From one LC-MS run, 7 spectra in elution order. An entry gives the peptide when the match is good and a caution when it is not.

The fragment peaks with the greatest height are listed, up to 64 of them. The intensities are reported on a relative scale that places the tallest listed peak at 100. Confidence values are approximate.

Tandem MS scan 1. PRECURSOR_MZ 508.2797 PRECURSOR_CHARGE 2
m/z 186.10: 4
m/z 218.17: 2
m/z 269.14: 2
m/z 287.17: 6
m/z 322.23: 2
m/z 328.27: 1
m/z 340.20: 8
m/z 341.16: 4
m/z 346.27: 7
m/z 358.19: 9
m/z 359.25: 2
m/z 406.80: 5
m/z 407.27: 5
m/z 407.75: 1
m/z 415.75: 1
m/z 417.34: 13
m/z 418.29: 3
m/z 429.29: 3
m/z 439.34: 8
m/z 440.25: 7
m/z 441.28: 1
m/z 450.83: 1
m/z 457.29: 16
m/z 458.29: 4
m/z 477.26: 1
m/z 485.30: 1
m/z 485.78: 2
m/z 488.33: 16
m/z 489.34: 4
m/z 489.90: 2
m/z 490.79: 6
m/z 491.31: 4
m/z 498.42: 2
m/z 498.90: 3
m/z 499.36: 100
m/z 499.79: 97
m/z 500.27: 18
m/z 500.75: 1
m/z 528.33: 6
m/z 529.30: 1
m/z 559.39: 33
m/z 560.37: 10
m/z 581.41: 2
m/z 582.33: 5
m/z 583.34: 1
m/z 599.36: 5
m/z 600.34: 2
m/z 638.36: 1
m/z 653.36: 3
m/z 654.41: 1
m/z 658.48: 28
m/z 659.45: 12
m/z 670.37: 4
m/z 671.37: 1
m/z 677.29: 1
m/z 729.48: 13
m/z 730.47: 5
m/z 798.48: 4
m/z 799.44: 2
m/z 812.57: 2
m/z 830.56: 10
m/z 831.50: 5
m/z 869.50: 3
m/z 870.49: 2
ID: ANTAVAAAQAK (confidence 0.99)
Mods: none
Precursor error: -0.9 ppm
Cleavages seen: 9 of 10
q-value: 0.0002
Organism: Bifidobacterium longum
Neutral mass: 1014.545 Da
Fragment assignments:
m/z 186.10: 4 = b2
m/z 218.17: 2 = none
m/z 269.14: 2 = b3-H2O
m/z 287.17: 6 = b3
m/z 322.23: 2 = none
m/z 328.27: 1 = none
m/z 340.20: 8 = b4-H2O
m/z 341.16: 4 = none
m/z 346.27: 7 = y3
m/z 358.19: 9 = b4
m/z 359.25: 2 = b4 isotope
m/z 406.80: 5 = none
m/z 407.27: 5 = none
m/z 407.75: 1 = none
m/z 415.75: 1 = none
m/z 417.34: 13 = y4
m/z 418.29: 3 = y4 isotope
m/z 429.29: 3 = a5
m/z 439.34: 8 = b5-H2O
m/z 440.25: 7 = none
m/z 441.28: 1 = none
m/z 450.83: 1 = none
m/z 457.29: 16 = b5
m/z 458.29: 4 = b5 isotope
m/z 477.26: 1 = none
m/z 485.30: 1 = none
m/z 485.78: 2 = none
m/z 488.33: 16 = y5
m/z 489.34: 4 = y5 isotope
m/z 489.90: 2 = none
m/z 490.79: 6 = none
m/z 491.31: 4 = none
m/z 498.42: 2 = none
m/z 498.90: 3 = none
m/z 499.36: 100 = parent-H2O^2
m/z 499.79: 97 = none
m/z 500.27: 18 = none
m/z 500.75: 1 = none
m/z 528.33: 6 = b6
m/z 529.30: 1 = b6 isotope
m/z 559.39: 33 = y6
m/z 560.37: 10 = y6 isotope
m/z 581.41: 2 = none
m/z 582.33: 5 = b7-NH3
m/z 583.34: 1 = b7-NH3 isotope
m/z 599.36: 5 = b7
m/z 600.34: 2 = b7 isotope
m/z 638.36: 1 = none
m/z 653.36: 3 = b8-NH3
m/z 654.41: 1 = b8-NH3 isotope
m/z 658.48: 28 = y7
m/z 659.45: 12 = y7 isotope
m/z 670.37: 4 = b8
m/z 671.37: 1 = b8 isotope
m/z 677.29: 1 = none
m/z 729.48: 13 = y8
m/z 730.47: 5 = y8 isotope
m/z 798.48: 4 = b9
m/z 799.44: 2 = b9 isotope
m/z 812.57: 2 = none
m/z 830.56: 10 = y9
m/z 831.50: 5 = y9 isotope
m/z 869.50: 3 = b10
m/z 870.49: 2 = b10 isotope

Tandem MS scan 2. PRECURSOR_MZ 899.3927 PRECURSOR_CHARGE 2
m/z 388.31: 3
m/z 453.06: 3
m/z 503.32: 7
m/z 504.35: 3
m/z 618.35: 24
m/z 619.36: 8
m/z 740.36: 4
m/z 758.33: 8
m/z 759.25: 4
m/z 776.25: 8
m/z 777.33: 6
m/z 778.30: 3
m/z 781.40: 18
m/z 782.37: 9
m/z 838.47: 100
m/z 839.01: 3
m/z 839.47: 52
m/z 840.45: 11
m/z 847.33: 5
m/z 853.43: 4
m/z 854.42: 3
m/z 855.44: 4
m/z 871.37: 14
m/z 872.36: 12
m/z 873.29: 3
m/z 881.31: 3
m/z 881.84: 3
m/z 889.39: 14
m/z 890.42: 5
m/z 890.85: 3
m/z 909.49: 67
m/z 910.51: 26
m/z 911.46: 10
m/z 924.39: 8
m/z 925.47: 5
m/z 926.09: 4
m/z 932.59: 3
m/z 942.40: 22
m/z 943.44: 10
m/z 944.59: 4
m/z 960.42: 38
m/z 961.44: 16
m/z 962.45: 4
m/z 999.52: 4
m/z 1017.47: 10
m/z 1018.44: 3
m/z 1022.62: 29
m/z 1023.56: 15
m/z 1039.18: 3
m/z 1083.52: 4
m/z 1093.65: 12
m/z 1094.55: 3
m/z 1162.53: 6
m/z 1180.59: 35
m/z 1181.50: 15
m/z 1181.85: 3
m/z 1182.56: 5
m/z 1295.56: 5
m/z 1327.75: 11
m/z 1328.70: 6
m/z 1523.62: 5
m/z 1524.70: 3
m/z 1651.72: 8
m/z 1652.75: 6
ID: C[+45.9877]SSFFSAIAGYDDLQK (confidence 0.90)
Organism: Bifidobacterium longum
Neutral mass: 1796.771 Da
Fragment assignments:
m/z 388.31: 3 = y3
m/z 453.06: 3 = b4-H2O
m/z 503.32: 7 = y4
m/z 504.35: 3 = none
m/z 618.35: 24 = y5 or b5
m/z 619.36: 8 = none
m/z 740.36: 4 = none
m/z 758.33: 8 = b7-H2O
m/z 759.25: 4 = b7-H2O isotope
m/z 776.25: 8 = b7
m/z 777.33: 6 = none
m/z 778.30: 3 = none
m/z 781.40: 18 = y6
m/z 782.37: 9 = y6 isotope
m/z 838.47: 100 = y7
m/z 839.01: 3 = none
m/z 839.47: 52 = none
m/z 840.45: 11 = none
m/z 847.33: 5 = none
m/z 853.43: 4 = none
m/z 854.42: 3 = none
m/z 855.44: 4 = none
m/z 871.37: 14 = b8-H2O
m/z 872.36: 12 = none
m/z 873.29: 3 = none
m/z 881.31: 3 = none
m/z 881.84: 3 = none
m/z 889.39: 14 = b8
m/z 890.42: 5 = none
m/z 890.85: 3 = none
m/z 909.49: 67 = y8
m/z 910.51: 26 = y8 isotope
m/z 911.46: 10 = none
m/z 924.39: 8 = none
m/z 925.47: 5 = none
m/z 926.09: 4 = none
m/z 932.59: 3 = none
m/z 942.40: 22 = b9-H2O
m/z 943.44: 10 = b9-H2O isotope
m/z 944.59: 4 = none
m/z 960.42: 38 = b9
m/z 961.44: 16 = b9 isotope
m/z 962.45: 4 = none
m/z 999.52: 4 = b10-H2O
m/z 1017.47: 10 = b10
m/z 1018.44: 3 = b10 isotope
m/z 1022.62: 29 = y9
m/z 1023.56: 15 = y9 isotope
m/z 1039.18: 3 = none
m/z 1083.52: 4 = none
m/z 1093.65: 12 = y10
m/z 1094.55: 3 = y10 isotope
m/z 1162.53: 6 = none
m/z 1180.59: 35 = y11
m/z 1181.50: 15 = y11 isotope
m/z 1181.85: 3 = none
m/z 1182.56: 5 = none
m/z 1295.56: 5 = b12
m/z 1327.75: 11 = y12
m/z 1328.70: 6 = y12 isotope
m/z 1523.62: 5 = b14
m/z 1524.70: 3 = b14 isotope
m/z 1651.72: 8 = b15
m/z 1652.75: 6 = b15 isotope

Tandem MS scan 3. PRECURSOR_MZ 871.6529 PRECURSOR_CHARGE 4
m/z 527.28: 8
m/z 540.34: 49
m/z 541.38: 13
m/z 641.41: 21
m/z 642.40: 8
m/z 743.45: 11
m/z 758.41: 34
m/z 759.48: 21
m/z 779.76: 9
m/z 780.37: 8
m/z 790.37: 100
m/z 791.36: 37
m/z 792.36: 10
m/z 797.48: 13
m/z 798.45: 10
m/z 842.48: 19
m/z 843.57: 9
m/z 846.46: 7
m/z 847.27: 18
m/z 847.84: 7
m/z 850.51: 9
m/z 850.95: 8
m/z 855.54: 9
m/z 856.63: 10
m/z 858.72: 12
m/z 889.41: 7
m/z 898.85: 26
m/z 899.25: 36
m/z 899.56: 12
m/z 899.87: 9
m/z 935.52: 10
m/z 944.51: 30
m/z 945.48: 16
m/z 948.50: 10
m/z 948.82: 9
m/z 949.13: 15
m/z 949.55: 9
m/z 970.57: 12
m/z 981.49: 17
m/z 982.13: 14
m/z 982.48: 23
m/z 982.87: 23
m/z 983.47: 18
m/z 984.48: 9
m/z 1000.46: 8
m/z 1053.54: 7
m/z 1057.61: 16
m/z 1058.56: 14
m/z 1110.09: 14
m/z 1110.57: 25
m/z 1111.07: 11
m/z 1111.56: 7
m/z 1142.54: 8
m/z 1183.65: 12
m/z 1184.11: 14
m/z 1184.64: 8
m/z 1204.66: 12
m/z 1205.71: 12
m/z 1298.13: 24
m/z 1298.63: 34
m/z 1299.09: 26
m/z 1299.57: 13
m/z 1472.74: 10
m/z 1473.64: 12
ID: NPTTISEVGATEGDLEPLAHDAFNDVC[+45.9877]TPGNPR (confidence 0.90)
Organism: Bifidobacterium longum
Neutral mass: 3482.582 Da
Fragment assignments:
m/z 527.28: 8 = b5
m/z 540.34: 49 = y5
m/z 541.38: 13 = y5 isotope
m/z 641.41: 21 = y6
m/z 642.40: 8 = y6 isotope
m/z 743.45: 11 = none
m/z 758.41: 34 = none
m/z 759.48: 21 = none
m/z 779.76: 9 = none
m/z 780.37: 8 = none
m/z 790.37: 100 = y7
m/z 791.36: 37 = y7 isotope
m/z 792.36: 10 = none
m/z 797.48: 13 = none
m/z 798.45: 10 = none
m/z 842.48: 19 = b8
m/z 843.57: 9 = b8 isotope
m/z 846.46: 7 = none
m/z 847.27: 18 = none
m/z 847.84: 7 = none
m/z 850.51: 9 = none
m/z 850.95: 8 = none
m/z 855.54: 9 = none
m/z 856.63: 10 = b17^2
m/z 858.72: 12 = none
m/z 889.41: 7 = y8
m/z 898.85: 26 = none
m/z 899.25: 36 = none
m/z 899.56: 12 = b9
m/z 899.87: 9 = none
m/z 935.52: 10 = y17^2
m/z 944.51: 30 = none
m/z 945.48: 16 = none
m/z 948.50: 10 = b19^2
m/z 948.82: 9 = none
m/z 949.13: 15 = none
m/z 949.55: 9 = none
m/z 970.57: 12 = b10
m/z 981.49: 17 = none
m/z 982.13: 14 = none
m/z 982.48: 23 = none
m/z 982.87: 23 = none
m/z 983.47: 18 = none
m/z 984.48: 9 = none
m/z 1000.46: 8 = none
m/z 1053.54: 7 = b11-H2O
m/z 1057.61: 16 = none
m/z 1058.56: 14 = none
m/z 1110.09: 14 = b22^2
m/z 1110.57: 25 = none
m/z 1111.07: 11 = none
m/z 1111.56: 7 = none
m/z 1142.54: 8 = y21^2
m/z 1183.65: 12 = b23^2 or b12-NH3
m/z 1184.11: 14 = none
m/z 1184.64: 8 = none
m/z 1204.66: 12 = none
m/z 1205.71: 12 = none
m/z 1298.13: 24 = b25^2
m/z 1298.63: 34 = none
m/z 1299.09: 26 = none
m/z 1299.57: 13 = none
m/z 1472.74: 10 = b28^2
m/z 1473.64: 12 = none

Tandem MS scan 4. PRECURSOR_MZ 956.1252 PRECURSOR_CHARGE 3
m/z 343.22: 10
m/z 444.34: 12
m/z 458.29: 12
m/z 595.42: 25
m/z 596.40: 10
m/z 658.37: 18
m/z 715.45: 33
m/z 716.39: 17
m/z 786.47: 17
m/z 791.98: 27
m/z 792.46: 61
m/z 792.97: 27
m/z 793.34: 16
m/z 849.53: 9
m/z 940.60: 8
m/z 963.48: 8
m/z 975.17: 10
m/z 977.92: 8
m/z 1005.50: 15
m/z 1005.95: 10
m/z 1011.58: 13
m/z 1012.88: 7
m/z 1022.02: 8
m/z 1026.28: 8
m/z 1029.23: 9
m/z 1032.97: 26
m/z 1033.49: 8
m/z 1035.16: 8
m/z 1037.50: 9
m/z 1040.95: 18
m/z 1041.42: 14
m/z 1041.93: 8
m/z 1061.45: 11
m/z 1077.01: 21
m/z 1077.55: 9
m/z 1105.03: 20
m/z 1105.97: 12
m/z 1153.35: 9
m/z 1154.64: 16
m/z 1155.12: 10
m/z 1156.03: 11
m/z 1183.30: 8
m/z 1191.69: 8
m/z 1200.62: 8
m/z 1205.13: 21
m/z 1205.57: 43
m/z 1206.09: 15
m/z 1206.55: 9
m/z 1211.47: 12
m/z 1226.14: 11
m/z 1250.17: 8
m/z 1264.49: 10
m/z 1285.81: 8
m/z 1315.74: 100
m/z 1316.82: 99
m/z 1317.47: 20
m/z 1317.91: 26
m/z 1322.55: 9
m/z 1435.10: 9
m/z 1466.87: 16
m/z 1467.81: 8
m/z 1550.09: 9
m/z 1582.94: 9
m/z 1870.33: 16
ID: SLPDGEGFNAATDTYEDLLAAGVTDPVK (confidence 0.90)
Mods: none
Precursor error: -0.6 ppm
Cleavages seen: 8 of 27
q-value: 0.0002
Organism: Bifidobacterium longum
Neutral mass: 2865.354 Da
Fragment assignments:
m/z 343.22: 10 = y3
m/z 444.34: 12 = none
m/z 458.29: 12 = y4
m/z 595.42: 25 = none
m/z 596.40: 10 = none
m/z 658.37: 18 = y6
m/z 715.45: 33 = y7
m/z 716.39: 17 = y7 isotope
m/z 786.47: 17 = y8
m/z 791.98: 27 = none
m/z 792.46: 61 = none
m/z 792.97: 27 = none
m/z 793.34: 16 = none
m/z 849.53: 9 = none
m/z 940.60: 8 = none
m/z 963.48: 8 = none
m/z 975.17: 10 = none
m/z 977.92: 8 = none
m/z 1005.50: 15 = b19^2
m/z 1005.95: 10 = none
m/z 1011.58: 13 = none
m/z 1012.88: 7 = none
m/z 1022.02: 8 = none
m/z 1026.28: 8 = none
m/z 1029.23: 9 = none
m/z 1032.97: 26 = y20^2
m/z 1033.49: 8 = none
m/z 1035.16: 8 = none
m/z 1037.50: 9 = none
m/z 1040.95: 18 = b20^2
m/z 1041.42: 14 = none
m/z 1041.93: 8 = none
m/z 1061.45: 11 = none
m/z 1077.01: 21 = none
m/z 1077.55: 9 = none
m/z 1105.03: 20 = b22^2
m/z 1105.97: 12 = none
m/z 1153.35: 9 = none
m/z 1154.64: 16 = b23^2
m/z 1155.12: 10 = none
m/z 1156.03: 11 = none
m/z 1183.30: 8 = none
m/z 1191.69: 8 = none
m/z 1200.62: 8 = none
m/z 1205.13: 21 = b24^2
m/z 1205.57: 43 = none
m/z 1206.09: 15 = none
m/z 1206.55: 9 = none
m/z 1211.47: 12 = none
m/z 1226.14: 11 = none
m/z 1250.17: 8 = none
m/z 1264.49: 10 = none
m/z 1285.81: 8 = none
m/z 1315.74: 100 = none
m/z 1316.82: 99 = none
m/z 1317.47: 20 = none
m/z 1317.91: 26 = none
m/z 1322.55: 9 = none
m/z 1435.10: 9 = none
m/z 1466.87: 16 = none
m/z 1467.81: 8 = none
m/z 1550.09: 9 = none
m/z 1582.94: 9 = none
m/z 1870.33: 16 = none

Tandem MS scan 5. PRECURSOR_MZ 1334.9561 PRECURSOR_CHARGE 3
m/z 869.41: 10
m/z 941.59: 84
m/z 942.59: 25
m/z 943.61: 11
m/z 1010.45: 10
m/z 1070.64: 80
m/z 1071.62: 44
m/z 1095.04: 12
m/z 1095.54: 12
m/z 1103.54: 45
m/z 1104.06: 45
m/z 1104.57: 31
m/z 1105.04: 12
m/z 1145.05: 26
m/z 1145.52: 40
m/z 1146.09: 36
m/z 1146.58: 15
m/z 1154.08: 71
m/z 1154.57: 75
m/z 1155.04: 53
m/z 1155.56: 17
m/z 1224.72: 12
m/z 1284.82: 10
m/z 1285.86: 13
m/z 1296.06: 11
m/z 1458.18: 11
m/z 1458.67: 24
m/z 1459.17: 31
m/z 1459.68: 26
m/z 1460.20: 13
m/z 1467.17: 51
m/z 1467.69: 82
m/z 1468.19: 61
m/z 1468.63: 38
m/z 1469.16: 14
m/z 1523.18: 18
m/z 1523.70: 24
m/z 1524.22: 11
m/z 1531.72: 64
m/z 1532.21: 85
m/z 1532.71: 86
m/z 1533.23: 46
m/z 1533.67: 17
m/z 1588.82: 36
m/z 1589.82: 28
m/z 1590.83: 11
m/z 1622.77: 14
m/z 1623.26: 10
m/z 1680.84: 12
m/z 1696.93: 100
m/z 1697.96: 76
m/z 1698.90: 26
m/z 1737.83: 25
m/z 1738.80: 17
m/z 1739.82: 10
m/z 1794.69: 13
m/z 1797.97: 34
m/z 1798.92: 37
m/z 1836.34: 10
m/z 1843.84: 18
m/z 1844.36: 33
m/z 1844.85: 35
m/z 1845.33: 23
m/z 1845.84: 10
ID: VQASQFVYEHGDQVC[+45.9877]PANWTPGEETIEPSLDLVGQL (confidence 0.90)
Organism: Bifidobacterium longum
Neutral mass: 4001.846 Da
Fragment assignments:
m/z 869.41: 10 = b15^2
m/z 941.59: 84 = y9
m/z 942.59: 25 = y9 isotope
m/z 943.61: 11 = none
m/z 1010.45: 10 = b18^2
m/z 1070.64: 80 = y10
m/z 1071.62: 44 = y10 isotope
m/z 1095.04: 12 = none
m/z 1095.54: 12 = none
m/z 1103.54: 45 = b19^2
m/z 1104.06: 45 = none
m/z 1104.57: 31 = none
m/z 1105.04: 12 = none
m/z 1145.05: 26 = b20-H2O^2
m/z 1145.52: 40 = none
m/z 1146.09: 36 = none
m/z 1146.58: 15 = none
m/z 1154.08: 71 = b20^2
m/z 1154.57: 75 = none
m/z 1155.04: 53 = none
m/z 1155.56: 17 = none
m/z 1224.72: 12 = none
m/z 1284.82: 10 = y12
m/z 1285.86: 13 = none
m/z 1296.06: 11 = b23^2
m/z 1458.18: 11 = b26-H2O^2
m/z 1458.67: 24 = none
m/z 1459.17: 31 = none
m/z 1459.68: 26 = none
m/z 1460.20: 13 = none
m/z 1467.17: 51 = b26^2
m/z 1467.69: 82 = none
m/z 1468.19: 61 = none
m/z 1468.63: 38 = none
m/z 1469.16: 14 = none
m/z 1523.18: 18 = none
m/z 1523.70: 24 = none
m/z 1524.22: 11 = none
m/z 1531.72: 64 = b27^2
m/z 1532.21: 85 = none
m/z 1532.71: 86 = none
m/z 1533.23: 46 = none
m/z 1533.67: 17 = none
m/z 1588.82: 36 = b14
m/z 1589.82: 28 = b14 isotope
m/z 1590.83: 11 = none
m/z 1622.77: 14 = none
m/z 1623.26: 10 = none
m/z 1680.84: 12 = none
m/z 1696.93: 100 = y16
m/z 1697.96: 76 = y16 isotope
m/z 1698.90: 26 = none
m/z 1737.83: 25 = b15 or b31^2
m/z 1738.80: 17 = none
m/z 1739.82: 10 = none
m/z 1794.69: 13 = b32^2
m/z 1797.97: 34 = y17
m/z 1798.92: 37 = y17 isotope
m/z 1836.34: 10 = none
m/z 1843.84: 18 = b33^2 or y33-H2O^2
m/z 1844.36: 33 = none
m/z 1844.85: 35 = none
m/z 1845.33: 23 = none
m/z 1845.84: 10 = none

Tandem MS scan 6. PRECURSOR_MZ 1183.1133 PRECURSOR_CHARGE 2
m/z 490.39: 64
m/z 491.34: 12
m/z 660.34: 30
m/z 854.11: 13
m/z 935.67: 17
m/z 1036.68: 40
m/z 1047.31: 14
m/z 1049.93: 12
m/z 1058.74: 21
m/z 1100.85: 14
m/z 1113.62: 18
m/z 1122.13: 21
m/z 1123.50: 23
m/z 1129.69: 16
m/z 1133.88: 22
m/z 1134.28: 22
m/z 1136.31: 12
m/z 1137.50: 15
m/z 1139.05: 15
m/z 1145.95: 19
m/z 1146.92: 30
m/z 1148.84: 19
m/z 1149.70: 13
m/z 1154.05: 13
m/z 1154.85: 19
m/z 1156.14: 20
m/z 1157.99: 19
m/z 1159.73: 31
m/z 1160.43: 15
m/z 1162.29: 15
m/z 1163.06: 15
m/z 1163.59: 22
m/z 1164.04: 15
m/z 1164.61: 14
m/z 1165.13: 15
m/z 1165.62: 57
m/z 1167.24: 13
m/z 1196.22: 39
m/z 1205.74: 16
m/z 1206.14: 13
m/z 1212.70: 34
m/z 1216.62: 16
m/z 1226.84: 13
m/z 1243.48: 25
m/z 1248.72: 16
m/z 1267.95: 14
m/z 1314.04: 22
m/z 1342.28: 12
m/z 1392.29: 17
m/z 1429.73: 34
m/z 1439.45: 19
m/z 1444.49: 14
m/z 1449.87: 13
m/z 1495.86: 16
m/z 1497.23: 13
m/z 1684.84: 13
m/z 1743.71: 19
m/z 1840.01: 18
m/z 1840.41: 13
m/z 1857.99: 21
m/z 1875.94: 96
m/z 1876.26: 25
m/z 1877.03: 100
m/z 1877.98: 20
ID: M[+15.9949]VVDEDVIAEVISSTTGIPVFK (confidence 0.60); else something else (confidence 0.40)
Neutral mass: 2364.212 Da
Fragment assignments:
m/z 490.39: 64 = y4
m/z 491.34: 12 = y4 isotope
m/z 660.34: 30 = y6
m/z 854.11: 13 = none
m/z 935.67: 17 = none
m/z 1036.68: 40 = y10
m/z 1047.31: 14 = none
m/z 1049.93: 12 = none
m/z 1058.74: 21 = none
m/z 1100.85: 14 = y21-H2O^2
m/z 1113.62: 18 = none
m/z 1122.13: 21 = none
m/z 1123.50: 23 = none
m/z 1129.69: 16 = none
m/z 1133.88: 22 = none
m/z 1134.28: 22 = none
m/z 1136.31: 12 = none
m/z 1137.50: 15 = none
m/z 1139.05: 15 = none
m/z 1145.95: 19 = none
m/z 1146.92: 30 = none
m/z 1148.84: 19 = none
m/z 1149.70: 13 = y11
m/z 1154.05: 13 = none
m/z 1154.85: 19 = none
m/z 1156.14: 20 = none
m/z 1157.99: 19 = none
m/z 1159.73: 31 = none
m/z 1160.43: 15 = none
m/z 1162.29: 15 = none
m/z 1163.06: 15 = none
m/z 1163.59: 22 = none
m/z 1164.04: 15 = none
m/z 1164.61: 14 = none
m/z 1165.13: 15 = none
m/z 1165.62: 57 = none
m/z 1167.24: 13 = none
m/z 1196.22: 39 = none
m/z 1205.74: 16 = none
m/z 1206.14: 13 = none
m/z 1212.70: 34 = none
m/z 1216.62: 16 = b11
m/z 1226.84: 13 = none
m/z 1243.48: 25 = none
m/z 1248.72: 16 = y12
m/z 1267.95: 14 = none
m/z 1314.04: 22 = none
m/z 1342.28: 12 = none
m/z 1392.29: 17 = none
m/z 1429.73: 34 = none
m/z 1439.45: 19 = none
m/z 1444.49: 14 = none
m/z 1449.87: 13 = none
m/z 1495.86: 16 = none
m/z 1497.23: 13 = none
m/z 1684.84: 13 = none
m/z 1743.71: 19 = none
m/z 1840.01: 18 = none
m/z 1840.41: 13 = none
m/z 1857.99: 21 = b18-H2O
m/z 1875.94: 96 = b18
m/z 1876.26: 25 = none
m/z 1877.03: 100 = none
m/z 1877.98: 20 = none

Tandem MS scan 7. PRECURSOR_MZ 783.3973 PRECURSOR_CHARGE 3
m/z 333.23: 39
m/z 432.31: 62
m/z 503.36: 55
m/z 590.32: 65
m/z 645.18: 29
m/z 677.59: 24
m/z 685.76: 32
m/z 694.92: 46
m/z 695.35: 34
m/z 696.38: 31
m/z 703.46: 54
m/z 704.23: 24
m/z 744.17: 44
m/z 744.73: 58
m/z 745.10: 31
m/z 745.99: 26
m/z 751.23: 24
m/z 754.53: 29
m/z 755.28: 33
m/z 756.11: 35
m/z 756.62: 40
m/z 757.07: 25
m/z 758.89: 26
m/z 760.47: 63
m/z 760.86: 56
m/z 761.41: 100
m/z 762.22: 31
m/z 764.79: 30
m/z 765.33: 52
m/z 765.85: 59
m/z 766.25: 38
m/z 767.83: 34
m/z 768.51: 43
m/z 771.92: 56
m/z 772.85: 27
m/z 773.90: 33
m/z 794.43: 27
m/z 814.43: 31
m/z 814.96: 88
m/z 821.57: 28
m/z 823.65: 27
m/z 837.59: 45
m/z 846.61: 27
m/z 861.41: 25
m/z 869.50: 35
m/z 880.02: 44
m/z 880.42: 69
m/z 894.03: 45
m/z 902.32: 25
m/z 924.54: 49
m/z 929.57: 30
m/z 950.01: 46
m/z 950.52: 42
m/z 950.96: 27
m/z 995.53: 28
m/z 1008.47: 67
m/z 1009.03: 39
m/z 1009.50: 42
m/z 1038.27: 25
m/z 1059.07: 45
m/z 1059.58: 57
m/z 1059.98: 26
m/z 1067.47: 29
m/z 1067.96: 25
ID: QFPEFEDPLDAVVTGLSAVTGR (confidence 0.90)
Mods: none
Precursor error: +0.2 ppm
Cleavages seen: 10 of 21
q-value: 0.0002
Organism: Bifidobacterium longum
Neutral mass: 2347.170 Da
Fragment assignments:
m/z 333.23: 39 = y3
m/z 432.31: 62 = y4
m/z 503.36: 55 = y5
m/z 590.32: 65 = y6
m/z 645.18: 29 = b11^2
m/z 677.59: 24 = none
m/z 685.76: 32 = none
m/z 694.92: 46 = b12^2
m/z 695.35: 34 = none
m/z 696.38: 31 = none
m/z 703.46: 54 = y7
m/z 704.23: 24 = none
m/z 744.17: 44 = none
m/z 744.73: 58 = b13^2
m/z 745.10: 31 = none
m/z 745.99: 26 = none
m/z 751.23: 24 = none
m/z 754.53: 29 = none
m/z 755.28: 33 = none
m/z 756.11: 35 = none
m/z 756.62: 40 = none
m/z 757.07: 25 = none
m/z 758.89: 26 = none
m/z 760.47: 63 = y8
m/z 760.86: 56 = none
m/z 761.41: 100 = none
m/z 762.22: 31 = none
m/z 764.79: 30 = none
m/z 765.33: 52 = none
m/z 765.85: 59 = none
m/z 766.25: 38 = none
m/z 767.83: 34 = none
m/z 768.51: 43 = none
m/z 771.92: 56 = none
m/z 772.85: 27 = none
m/z 773.90: 33 = none
m/z 794.43: 27 = none
m/z 814.43: 31 = none
m/z 814.96: 88 = none
m/z 821.57: 28 = none
m/z 823.65: 27 = b15^2
m/z 837.59: 45 = none
m/z 846.61: 27 = none
m/z 861.41: 25 = y9
m/z 869.50: 35 = none
m/z 880.02: 44 = b16^2
m/z 880.42: 69 = none
m/z 894.03: 45 = none
m/z 902.32: 25 = none
m/z 924.54: 49 = none
m/z 929.57: 30 = none
m/z 950.01: 46 = none
m/z 950.52: 42 = none
m/z 950.96: 27 = none
m/z 995.53: 28 = none
m/z 1008.47: 67 = b19^2
m/z 1009.03: 39 = none
m/z 1009.50: 42 = none
m/z 1038.27: 25 = none
m/z 1059.07: 45 = b20^2
m/z 1059.58: 57 = none
m/z 1059.98: 26 = none
m/z 1067.47: 29 = none
m/z 1067.96: 25 = none

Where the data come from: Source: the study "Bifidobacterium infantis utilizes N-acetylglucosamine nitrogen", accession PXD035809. The study's record names Bifidobacterium longum subsp. infantis and Bifidobacterium longum subsp. infantis ATCC 15697 = JCM 1222 = DSM 20088. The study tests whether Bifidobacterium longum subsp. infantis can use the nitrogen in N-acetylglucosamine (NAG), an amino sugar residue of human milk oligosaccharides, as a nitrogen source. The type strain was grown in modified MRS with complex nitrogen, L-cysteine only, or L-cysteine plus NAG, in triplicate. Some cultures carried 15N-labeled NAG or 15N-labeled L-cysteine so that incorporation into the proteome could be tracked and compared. Digestion enzyme: trypsin. Recorded on Orbitrap Fusion. Expect fragment mass errors of up to 0.5 m/z.